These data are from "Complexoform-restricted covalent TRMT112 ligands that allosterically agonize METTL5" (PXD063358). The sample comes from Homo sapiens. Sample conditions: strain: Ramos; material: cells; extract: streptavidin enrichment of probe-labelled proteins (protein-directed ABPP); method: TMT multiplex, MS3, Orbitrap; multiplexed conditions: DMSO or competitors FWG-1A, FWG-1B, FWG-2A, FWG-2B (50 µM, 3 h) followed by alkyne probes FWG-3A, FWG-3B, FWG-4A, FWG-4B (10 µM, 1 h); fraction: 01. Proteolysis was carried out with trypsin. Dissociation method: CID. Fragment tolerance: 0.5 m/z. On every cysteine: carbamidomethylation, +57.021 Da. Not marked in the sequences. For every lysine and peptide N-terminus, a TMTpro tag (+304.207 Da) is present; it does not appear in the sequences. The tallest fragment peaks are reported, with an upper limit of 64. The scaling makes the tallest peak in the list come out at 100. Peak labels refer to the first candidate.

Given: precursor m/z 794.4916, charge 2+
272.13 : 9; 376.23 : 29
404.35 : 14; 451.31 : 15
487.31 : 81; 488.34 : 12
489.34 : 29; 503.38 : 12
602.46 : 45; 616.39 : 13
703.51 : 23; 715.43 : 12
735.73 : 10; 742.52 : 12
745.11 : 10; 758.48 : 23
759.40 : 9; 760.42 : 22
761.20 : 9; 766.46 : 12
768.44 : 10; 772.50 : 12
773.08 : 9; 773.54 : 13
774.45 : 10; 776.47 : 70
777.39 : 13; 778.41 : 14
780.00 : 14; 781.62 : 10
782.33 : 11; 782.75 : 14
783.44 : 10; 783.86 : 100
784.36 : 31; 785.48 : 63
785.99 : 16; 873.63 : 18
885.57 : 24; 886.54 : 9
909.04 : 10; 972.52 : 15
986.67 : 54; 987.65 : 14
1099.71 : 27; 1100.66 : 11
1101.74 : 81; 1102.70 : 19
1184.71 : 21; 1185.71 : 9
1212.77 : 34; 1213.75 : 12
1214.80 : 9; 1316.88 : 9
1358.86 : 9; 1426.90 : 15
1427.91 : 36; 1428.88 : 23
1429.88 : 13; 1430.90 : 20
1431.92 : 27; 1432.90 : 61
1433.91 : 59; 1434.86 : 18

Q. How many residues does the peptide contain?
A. Its length is 12 residues.

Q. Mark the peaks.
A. 487.31 (y4) | 715.43 (y6 +LD) | 885.57 (y8 +GL) | 1099.71 (y10 +LT) | 1212.77 (y11 +L) | 376.23 (b1 +A) | 489.34 (b2 +L) | 703.51 (b4 +LT) | 760.42 (b5 +G) | 873.63 (b6 +L) | 1101.74 (b8 +LD) | 742.52 (b5-H2O) | 602.46 (b3 or y5) | 986.67 (y9 or b7) | 785.48 (parent-H2O^2) | 488.34 (y4 isotope) | 886.54 (y8 isotope) | 1100.66 (y10 isotope) | 1102.70 (b8 isotope) | 1213.75 (y11 isotope)

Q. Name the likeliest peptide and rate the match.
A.
  ALLTGLLDLQAR: very high, 99%

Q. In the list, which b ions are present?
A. b1, b2, b4, b5, b6 and b8.

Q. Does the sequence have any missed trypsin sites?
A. Zero missed sites.

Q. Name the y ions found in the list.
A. y4, y6, y8, y10 and y11.

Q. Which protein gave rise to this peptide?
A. 4-aminobutyrate aminotransferase, mitochondrial (ABAT, P80404), residues 414 to 425.